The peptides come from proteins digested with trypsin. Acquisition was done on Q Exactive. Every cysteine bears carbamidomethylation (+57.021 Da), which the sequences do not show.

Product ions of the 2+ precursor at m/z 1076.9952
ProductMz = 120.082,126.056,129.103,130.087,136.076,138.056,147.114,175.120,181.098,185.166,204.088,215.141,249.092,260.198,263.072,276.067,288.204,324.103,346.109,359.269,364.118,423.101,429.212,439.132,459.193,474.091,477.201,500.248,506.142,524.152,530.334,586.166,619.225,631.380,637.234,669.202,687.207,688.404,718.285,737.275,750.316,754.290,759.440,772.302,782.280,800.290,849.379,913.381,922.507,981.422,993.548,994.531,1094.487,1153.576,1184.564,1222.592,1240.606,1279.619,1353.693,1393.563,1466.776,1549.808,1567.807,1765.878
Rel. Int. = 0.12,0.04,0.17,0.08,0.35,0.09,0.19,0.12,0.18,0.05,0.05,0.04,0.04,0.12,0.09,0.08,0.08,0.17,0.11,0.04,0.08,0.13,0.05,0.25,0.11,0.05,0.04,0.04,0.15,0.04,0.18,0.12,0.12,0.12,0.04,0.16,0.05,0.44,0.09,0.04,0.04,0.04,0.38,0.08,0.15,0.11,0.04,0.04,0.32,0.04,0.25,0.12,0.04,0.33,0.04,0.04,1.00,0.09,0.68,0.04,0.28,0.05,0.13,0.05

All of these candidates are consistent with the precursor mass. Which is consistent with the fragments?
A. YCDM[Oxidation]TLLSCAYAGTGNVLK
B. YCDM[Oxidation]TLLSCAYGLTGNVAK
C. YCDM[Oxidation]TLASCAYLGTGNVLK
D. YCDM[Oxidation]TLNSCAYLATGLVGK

The answer is A. b and y ions matched: 20 for A, 15 for B, 14 for C and 9 for D.

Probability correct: 0.99
Fragment annotation:
y12	1240.606
y13	1353.693
y7	688.404
y8	759.440
immonium Y	136.076
y11	1153.576
y9	922.507
y14	1466.776
b3	439.132
y10	993.548
y1	147.114
y5	530.334
b2	324.103
y1-H2O	129.103
b5-H2O	669.202
b6-H2O	782.280
y15	1567.807
internal-CDM[Oxidation]	423.101
y2	260.198
y6	631.380
b4	586.166
b6	800.290
internal-DM[Oxidation]T-H2O	346.109
internal-DM[Oxidation]	263.072
a6	772.302
y1-NH3	130.087
internal-DM[Oxidation]T	364.118
internal-CD	276.067
y17-CH4SO	1765.878
b5	687.207
y15-H2O	1549.808
y12-H2O	1222.592
internal-DM[Oxidation]TL	477.201
y3	359.269
internal-TL	215.141
internal-M[Oxidation]T	249.092
internal-CDM[Oxidation]T	524.152
b7	913.381